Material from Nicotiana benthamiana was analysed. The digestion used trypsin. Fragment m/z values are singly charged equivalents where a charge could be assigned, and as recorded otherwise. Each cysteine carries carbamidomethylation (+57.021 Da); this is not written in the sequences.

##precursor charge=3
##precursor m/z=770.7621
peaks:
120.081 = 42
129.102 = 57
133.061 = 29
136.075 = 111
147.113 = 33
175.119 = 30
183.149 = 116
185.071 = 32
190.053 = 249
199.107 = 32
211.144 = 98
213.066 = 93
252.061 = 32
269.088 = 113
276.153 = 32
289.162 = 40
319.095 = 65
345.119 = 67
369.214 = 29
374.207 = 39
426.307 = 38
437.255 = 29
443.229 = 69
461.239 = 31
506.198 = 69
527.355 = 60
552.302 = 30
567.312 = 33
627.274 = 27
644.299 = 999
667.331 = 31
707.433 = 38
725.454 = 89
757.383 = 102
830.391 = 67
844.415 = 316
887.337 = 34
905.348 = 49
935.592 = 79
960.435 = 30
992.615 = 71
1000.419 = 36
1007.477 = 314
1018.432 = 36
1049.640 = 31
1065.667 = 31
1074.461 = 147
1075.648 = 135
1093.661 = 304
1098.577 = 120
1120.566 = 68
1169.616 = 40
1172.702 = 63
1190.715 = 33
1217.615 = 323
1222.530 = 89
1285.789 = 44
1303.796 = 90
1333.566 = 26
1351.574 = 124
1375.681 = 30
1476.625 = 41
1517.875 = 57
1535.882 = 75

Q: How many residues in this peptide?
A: 21 amino acid residues.

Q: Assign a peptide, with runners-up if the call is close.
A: KLLATPTPIGTPLYSIPEENR
Est. probability: 0.99

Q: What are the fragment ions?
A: y5 at 644.299 | y10 at 1217.615 | y7 at 844.415 | y8 at 1007.477 | b11 at 1093.661 | b11-H2O at 1075.648 | internal PI-CO at 183.149 | imm. Y at 136.075 | y6 at 757.383 | internal PI at 211.144 | b13 at 1303.796 | b7 at 725.454 | b9 at 935.592 | b15-H2O at 1535.882 | b10 at 992.615 | y9 at 1120.566 | b12-H2O at 1172.702 | b5 at 527.355 | b13-H2O at 1285.789 | y2 at 289.162 | internal PLY at 374.207 | b4 at 426.307 | internal PTPIGT at 567.312 | b12 at 1190.715 | internal TP at 199.107 | internal PLYS at 461.239 | a11 at 1065.667 | y12 at 1375.681 | y1 at 175.119 | internal TPIG at 369.214 | y5-NH3 at 627.274